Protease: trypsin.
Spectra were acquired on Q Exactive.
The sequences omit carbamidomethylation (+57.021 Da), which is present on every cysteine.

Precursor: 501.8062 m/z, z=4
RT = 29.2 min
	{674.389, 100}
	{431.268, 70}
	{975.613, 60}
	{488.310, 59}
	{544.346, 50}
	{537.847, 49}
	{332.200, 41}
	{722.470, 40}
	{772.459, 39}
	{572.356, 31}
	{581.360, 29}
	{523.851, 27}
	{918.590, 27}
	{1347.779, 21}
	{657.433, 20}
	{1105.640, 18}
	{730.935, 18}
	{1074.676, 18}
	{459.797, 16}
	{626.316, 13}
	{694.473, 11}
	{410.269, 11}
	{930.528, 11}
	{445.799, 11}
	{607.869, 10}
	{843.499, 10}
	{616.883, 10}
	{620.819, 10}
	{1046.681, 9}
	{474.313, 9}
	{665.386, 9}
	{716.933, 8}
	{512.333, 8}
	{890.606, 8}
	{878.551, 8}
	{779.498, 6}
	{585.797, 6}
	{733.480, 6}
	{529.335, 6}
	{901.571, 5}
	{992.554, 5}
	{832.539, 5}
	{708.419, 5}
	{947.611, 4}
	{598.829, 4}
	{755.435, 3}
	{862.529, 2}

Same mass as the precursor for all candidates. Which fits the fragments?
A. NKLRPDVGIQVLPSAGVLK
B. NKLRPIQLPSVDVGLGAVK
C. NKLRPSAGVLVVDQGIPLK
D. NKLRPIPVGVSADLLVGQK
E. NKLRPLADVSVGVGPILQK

It's D: NKLRPIPVGVSADLLVGQK.

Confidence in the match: firm, 99%
Identified fragments: 431.268 (y_4); 544.346 (y_5 +L); 657.433 (y_6 +L); 772.459 (y_7 +D); 843.499 (y_8 +A); 930.528 (y_9 +S); 512.333 (b_4); 722.470 (b_6 +PI); 410.269 (b_7^2 +P); 918.590 (b_8 +V); 459.797 (b_8^2); 975.613 (b_9 +G); 488.310 (b_9^2); 1074.676 (b_10 +V); 537.847 (b_10^2); 581.360 (b_11^2 +S); 616.883 (b_12^2 +A); 1347.779 (b_13 +D); 674.389 (b_13^2); 730.935 (b_14^2 +L); 755.435 (y_7-NH3); 901.571 (b_8-NH3); 529.335 (b_10-NH3^2); 572.356 (b_11-H2O^2); 607.869 (b_12-H2O^2); 665.386 (b_13-H2O^2); 694.473 (a_6); 1046.681 (a_10)